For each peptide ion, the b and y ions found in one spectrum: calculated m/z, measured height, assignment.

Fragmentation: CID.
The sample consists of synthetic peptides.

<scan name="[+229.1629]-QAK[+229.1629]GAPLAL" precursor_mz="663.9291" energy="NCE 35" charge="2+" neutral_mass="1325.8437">
<productMz>358.229 413.276 422.276 429.266 457.795 484.313 506.321 562.863 598.382 786.524 843.545 898.592 914.582 969.629</productMz>
<rel>60 80 90 30 549 40 130 869 999 40 40 50 320 90</rel>
<ann>"b_1" "y_4" "b_4(2+)" "b_2" "b_5(2+)" "y_5" "b_6(2+)" "b_7(2+)" "b_8(2+)" "b_3" "b_4" "y_7" "b_5" "y_8"</ann>
</scan>

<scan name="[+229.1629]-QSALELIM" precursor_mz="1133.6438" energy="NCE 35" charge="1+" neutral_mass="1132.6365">
<productMz>358.229 445.261 516.298 629.382 758.425 871.509 984.593</productMz>
<rel>97 97 258 322 838 999 548</rel>
<ann>"b_1" "b_2" "b_3" "b_4" "b_5" "b_6" "b_7"</ann>
</scan>

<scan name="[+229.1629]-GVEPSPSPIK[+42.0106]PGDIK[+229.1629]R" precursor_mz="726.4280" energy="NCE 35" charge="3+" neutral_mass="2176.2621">
<productMz>287.192 323.234 380.748 386.260 457.785 515.303 532.377 542.837 612.355 632.361 645.461 647.906 680.887 691.422 699.387 709.398 739.948 760.488 783.464 817.509 823.454 831.991 883.472 896.512 914.562 946.046 980.525 1002.083 1084.668 1093.609 1197.752 1263.715 1294.804 1381.836 1478.889 1532.816</productMz>
<rel>80 300 90 150 230 569 10 180 30 20 160 529 10 40 240 20 320 30 80 60 80 999 270 80 759 50 10 140 110 110 30 90 80 10 20 80</rel>
<ann>"b_1" "y_3(2+)" "y_4(2+)" "b_2" "y_6(2+)" "b_3" "y_2" "y_7(2+)" "b_4" "b_10(2+)" "y_3" "y_9(2+)" "b_11(2+)" "y_10(2+)" "b_5" "b_12(2+)" "y_11(2+)" "y_4" "y_12(2+)" "y_5" "b_14(2+)" "y_13(2+)" "b_7" "y_14(2+)" "y_6" "y_15(2+)" "b_8" "b_15(2+)" "y_7" "b_9" "y_8" "b_10" "y_9" "y_10" "y_11" "b_13"</ann>
</scan>

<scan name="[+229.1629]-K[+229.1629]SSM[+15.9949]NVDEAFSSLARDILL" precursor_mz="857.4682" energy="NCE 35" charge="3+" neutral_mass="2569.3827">
<productMz>511.789 561.323 587.428 618.837 629.398 683.358 700.435 718.876 761.492 792.411 813.519 831.938 835.927 879.443 900.551 935.985 971.503 987.583 1049.554 1107.067 1134.652 1163.609 1205.689 1220.151 1334.731 1449.758</productMz>
<rel>49 73 219 341 49 171 146 268 49 975 999 49 73 49 122 49 73 195 24 97 122 244 97 73 122 49</rel>
<ann>"b_5(2+)" "b_6(2+)" "b_1" "b_7(2+)" "y_5" "b_8(2+)" "y_6" "b_9(2+)" "b_3" "b_10(2+)" "y_7" "y_15(2+)" "b_11(2+)" "b_12(2+)" "y_8" "b_13(2+)" "b_14(2+)" "y_9" "b_15(2+)" "b_16(2+)" "y_10" "b_17(2+)" "y_11" "b_18(2+)" "y_12" "y_13"</ann>
</scan>

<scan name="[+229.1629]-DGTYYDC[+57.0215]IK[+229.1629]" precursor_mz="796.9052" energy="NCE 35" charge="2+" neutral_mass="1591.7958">
<productMz>345.197 376.276 402.219 464.244 489.360 503.266 545.776 596.299 624.810 649.390 666.330 764.417 829.393 927.481 944.420 1090.544 1104.451 1191.592 1217.535 1248.613</productMz>
<rel>190 250 60 10 80 100 10 10 10 999 160 180 100 180 869 130 90 40 100 190</rel>
<ann>"b_1" "y_1" "b_2" "y_5(2+)" "y_2" "b_3" "y_6(2+)" "y_7(2+)" "y_8(2+)" "y_3" "b_4" "y_4" "b_5" "y_5" "b_6" "y_6" "b_7" "y_7" "b_8" "y_8"</ann>
</scan>

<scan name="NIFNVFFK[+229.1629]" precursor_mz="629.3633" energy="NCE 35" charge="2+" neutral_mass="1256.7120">
<productMz>228.134 375.203 376.276 385.244 442.266 489.246 515.800 523.344 572.342 588.314 670.413 735.382 769.481 882.451 883.524 1030.592</productMz>
<rel>82 96 602 27 14 150 246 534 150 616 999 178 150 137 246 178</rel>
<ann>"b_2" "b_3" "y_1" "y_4(2+)" "y_5(2+)" "b_4" "y_6(2+)" "y_2" "y_7(2+)" "b_5" "y_3" "b_6" "y_4" "b_7" "y_5" "y_6"</ann>
</scan>

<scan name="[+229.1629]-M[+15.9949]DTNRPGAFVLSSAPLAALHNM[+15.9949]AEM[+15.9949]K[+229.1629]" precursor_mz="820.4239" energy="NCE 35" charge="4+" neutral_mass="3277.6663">
<productMz>529.613 561.268 723.391 724.382 765.742 767.898 773.739 793.915 811.414 846.932 852.768 919.461 929.821 984.469 987.519 1023.038 1079.580</productMz>
<rel>250 500 250 250 250 500 250 749 250 749 500 250 500 500 250 999 999</rel>
<ann>"y_12(3+)" "y_7(2+)" "y_4" "b_11(2+)" "b_20(3+)" "b_12(2+)" "y_20(3+)" "y_12(2+)" "b_13(2+)" "b_14(2+)" "b_22(3+)" "b_24(3+)" "y_24(3+)" "y_6" "b_17(2+)" "b_18(2+)" "b_19(2+)"</ann>
</scan>

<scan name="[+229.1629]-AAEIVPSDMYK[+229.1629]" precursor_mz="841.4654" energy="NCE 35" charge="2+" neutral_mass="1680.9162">
<productMz>301.207 372.244 376.276 501.287 539.339 614.371 670.380 713.440 785.406 810.492 872.439 897.524 969.491 1012.551 1068.560 1143.592 1181.644 1306.655 1310.686 1381.724</productMz>
<rel>60 60 80 340 50 440 370 679 40 50 40 10 999 230 270 40 180 60 40 90</rel>
<ann>"b_1" "b_2" "y_1" "b_3" "y_2" "b_4" "y_3" "b_5" "y_4" "b_6" "y_5" "b_7" "y_6" "b_8" "y_7" "b_9" "y_8" "b_10" "y_9" "y_10"</ann>
</scan>

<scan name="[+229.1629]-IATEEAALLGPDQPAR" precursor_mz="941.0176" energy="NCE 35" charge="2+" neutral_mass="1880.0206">
<productMz>343.209 414.291 471.267 515.339 586.294 644.382 683.347 740.369 773.424 844.461 853.453 915.498 966.537 1028.583 1037.574 1108.611 1141.667 1198.688 1237.654 1366.696 1410.768 1467.744 1538.781 1706.916</productMz>
<rel>200 120 759 90 20 220 210 869 330 400 440 709 270 999 240 320 959 350 260 180 619 220 599 40</rel>
<ann>"y_3" "b_2" "y_4" "b_3" "y_5" "b_4" "y_6" "y_7" "b_5" "b_6" "y_8" "b_7" "y_9" "b_8" "y_10" "y_11" "b_9" "b_10" "y_12" "y_13" "b_12" "y_14" "y_15" "b_15"</ann>
</scan>

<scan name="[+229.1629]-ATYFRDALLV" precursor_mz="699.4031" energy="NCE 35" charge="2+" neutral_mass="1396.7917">
<productMz>231.170 301.207 343.713 402.255 434.748 492.261 498.779 527.780 549.303 565.318 584.322 640.864 686.420 712.387 833.488 983.515 996.551 1054.552 1097.599 1167.636</productMz>
<rel>20 50 20 50 60 519 10 130 10 70 370 999 20 80 40 30 50 30 130 70</rel>
<ann>"y_2" "b_1" "y_6(2+)" "b_2" "b_5(2+)" "b_6(2+)" "y_8(2+)" "b_7(2+)" "y_9(2+)" "b_3" "b_8(2+)" "b_9(2+)" "y_6" "b_4" "y_7" "b_6" "y_8" "b_7" "y_9" "b_8"</ann>
</scan>

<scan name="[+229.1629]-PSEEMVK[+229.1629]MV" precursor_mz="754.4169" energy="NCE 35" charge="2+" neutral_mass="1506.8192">
<productMz>414.255 483.272 543.298 547.793 591.309 606.385 630.357 672.340 695.877 705.453 803.381 836.494 902.449 965.536 1094.579 1181.611 1259.707</productMz>
<rel>50 10 110 10 30 150 619 120 999 290 100 140 90 140 40 40 20</rel>
<ann>"b_2" "y_6(2+)" "b_3" "y_7(2+)" "y_8(2+)" "y_3" "b_7(2+)" "b_4" "b_8(2+)" "y_4" "b_5" "y_5" "b_6" "y_6" "y_7" "y_8" "b_7"</ann>
</scan>

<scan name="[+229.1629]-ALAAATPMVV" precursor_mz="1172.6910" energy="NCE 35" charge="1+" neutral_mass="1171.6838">
<productMz>414.291 445.248 485.328 556.366 627.403 728.450 956.544 1055.612</productMz>
<rel>80 10 160 250 390 999 170 549</rel>
<ann>"b_2" "y_4" "b_3" "b_4" "b_5" "b_6" "b_8" "b_9"</ann>
</scan>

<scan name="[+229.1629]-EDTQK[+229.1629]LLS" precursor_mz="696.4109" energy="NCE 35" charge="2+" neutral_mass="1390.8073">
<productMz>359.213 474.240 517.308 530.806 575.287 587.348 643.890 689.476 703.346 817.534 918.582 1033.609</productMz>
<rel>70 370 90 350 30 999 859 40 30 30 300 90</rel>
<ann>"b_1" "b_2" "y_7(2+)" "b_5(2+)" "b_3" "b_6(2+)" "b_7(2+)" "y_4" "b_4" "y_5" "y_6" "y_7"</ann>
</scan>